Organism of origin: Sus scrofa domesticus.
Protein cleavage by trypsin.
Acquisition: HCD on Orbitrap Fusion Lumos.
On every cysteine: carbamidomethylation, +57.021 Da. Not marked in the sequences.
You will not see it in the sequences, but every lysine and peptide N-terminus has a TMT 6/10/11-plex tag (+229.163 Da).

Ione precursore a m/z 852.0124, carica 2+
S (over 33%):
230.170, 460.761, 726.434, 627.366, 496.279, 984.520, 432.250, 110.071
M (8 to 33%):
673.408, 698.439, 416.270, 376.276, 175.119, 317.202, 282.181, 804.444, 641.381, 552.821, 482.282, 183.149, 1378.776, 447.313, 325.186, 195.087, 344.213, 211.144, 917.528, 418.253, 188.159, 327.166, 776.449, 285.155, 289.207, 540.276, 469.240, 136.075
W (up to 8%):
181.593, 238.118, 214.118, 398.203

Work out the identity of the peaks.
immonium Y at 136.075, cleaved tag at 230.170, a1 at 289.207, b1 at 317.202, y1 at 376.276, y2 at 447.313, b4 at 641.381, y4 at 673.408, a5 at 776.449, b5 at 804.444, b6 at 917.528

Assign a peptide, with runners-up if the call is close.
SPVQYLLPEAK
Match confidence: 0.95
Also possible: none in contention

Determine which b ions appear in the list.
b1, b4, b5 and b6.

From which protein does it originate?
Mitochondrial import inner membrane translocase subunit TIM50 (A0A8D1EMD7), residues 74 to 84; number of other genes with the same peptide: 5.

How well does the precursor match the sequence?
The calculated m/z comes out at 852.0108, for an error of +1.8 ppm.